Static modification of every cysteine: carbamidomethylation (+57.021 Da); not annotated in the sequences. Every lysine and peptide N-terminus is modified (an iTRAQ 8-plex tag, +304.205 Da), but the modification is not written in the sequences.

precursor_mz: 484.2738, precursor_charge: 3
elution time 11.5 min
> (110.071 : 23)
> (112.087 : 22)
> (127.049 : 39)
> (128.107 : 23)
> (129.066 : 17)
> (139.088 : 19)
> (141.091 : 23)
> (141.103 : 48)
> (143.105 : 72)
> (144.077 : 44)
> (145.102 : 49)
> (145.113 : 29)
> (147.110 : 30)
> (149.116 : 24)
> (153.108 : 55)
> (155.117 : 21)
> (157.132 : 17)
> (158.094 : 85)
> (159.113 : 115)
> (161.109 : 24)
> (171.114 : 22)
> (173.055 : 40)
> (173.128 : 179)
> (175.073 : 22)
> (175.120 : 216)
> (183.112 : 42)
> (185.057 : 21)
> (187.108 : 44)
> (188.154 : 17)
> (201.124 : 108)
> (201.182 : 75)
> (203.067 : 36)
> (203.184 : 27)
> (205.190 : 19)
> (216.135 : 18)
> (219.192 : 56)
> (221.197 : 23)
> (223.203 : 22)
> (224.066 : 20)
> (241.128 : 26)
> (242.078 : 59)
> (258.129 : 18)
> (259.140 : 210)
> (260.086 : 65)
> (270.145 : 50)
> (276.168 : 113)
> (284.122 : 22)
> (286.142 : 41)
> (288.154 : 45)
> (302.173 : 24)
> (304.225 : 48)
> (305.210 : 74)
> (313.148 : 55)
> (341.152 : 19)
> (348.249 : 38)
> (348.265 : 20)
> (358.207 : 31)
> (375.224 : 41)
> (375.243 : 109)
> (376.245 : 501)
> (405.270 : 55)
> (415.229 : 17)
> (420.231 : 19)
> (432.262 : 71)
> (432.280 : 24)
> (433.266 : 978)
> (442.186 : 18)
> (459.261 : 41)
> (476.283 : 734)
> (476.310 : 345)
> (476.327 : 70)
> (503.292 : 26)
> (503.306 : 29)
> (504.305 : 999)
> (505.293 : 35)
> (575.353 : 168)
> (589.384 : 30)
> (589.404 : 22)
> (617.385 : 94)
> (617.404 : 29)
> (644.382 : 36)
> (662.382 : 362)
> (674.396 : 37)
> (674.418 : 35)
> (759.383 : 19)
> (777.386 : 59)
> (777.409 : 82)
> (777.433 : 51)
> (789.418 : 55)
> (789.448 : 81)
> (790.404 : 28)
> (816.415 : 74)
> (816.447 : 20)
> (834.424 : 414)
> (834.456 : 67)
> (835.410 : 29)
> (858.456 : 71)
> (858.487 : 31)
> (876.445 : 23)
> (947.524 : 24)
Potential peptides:
1. AGALGDSVTVTR (confidence 0.99)
Modified residues: only the fixed ones; Formula: C54[13C]7H107N18[15N]O21; Mass error: -6.8 ppm; Explained intensity: 79%; Bonds covered: 11 of 11; Measured neutral mass: 1449.800 Da; Residues whose order the peaks leave open: none
Labelled peaks: 504.305 -> b3, 433.266 -> b2, 476.283 -> y4, 376.245 -> b1, 834.424 -> y8, 662.382 -> y6, 476.310 -> a3, 175.120 -> y1, 259.140 -> y2-NH3, 173.128 -> internal VT-CO, 575.353 -> y5, 159.113 -> internal SV-CO, 276.168 -> y2, 375.243 -> y3, 201.124 -> internal VT, 617.385 -> b4, 158.094 -> y1-NH3, 777.409 -> y7, 789.448 -> b6, 816.415 -> y8-H2O, 305.210 -> cleaved tag, 858.456 -> b7-H2O, 260.086 -> internal GDS, 242.078 -> internal GDS-H2O, 405.270 -> a2, 270.145 -> internal SVT-H2O, 288.154 -> internal SVT, 187.108 -> internal SV, 183.112 -> internal VT-H2O, 286.142 -> internal LGD, 459.261 -> y4-NH3, 173.055 -> internal GD, 348.249 -> a1, 203.067 -> internal DS, 644.382 -> y6-H2O, 674.418 -> b5, 358.207 -> y3-NH3, 302.173 -> internal TVT, 947.524 -> y9, 876.445 -> b7, 171.114 -> internal LG, 175.073 -> internal DS-CO, 112.087 -> Imm-R-NH3, 589.404 -> a4, 185.057 -> internal DS-H2O, 759.383 -> y7-H2O, 129.066 -> internal GA

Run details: Sampled organism(s): Arachis hypogaea. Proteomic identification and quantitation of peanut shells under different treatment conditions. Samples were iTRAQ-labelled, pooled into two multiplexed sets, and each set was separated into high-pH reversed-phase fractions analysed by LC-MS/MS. Conditions of this sample: run type: fraction series; material: shell; extract: high-pH reversed-phase peptide fraction; itraq channels: mixed treatment conditions. The peptides result from digestion with trypsin. The peptides were measured on TripleTOF 5600.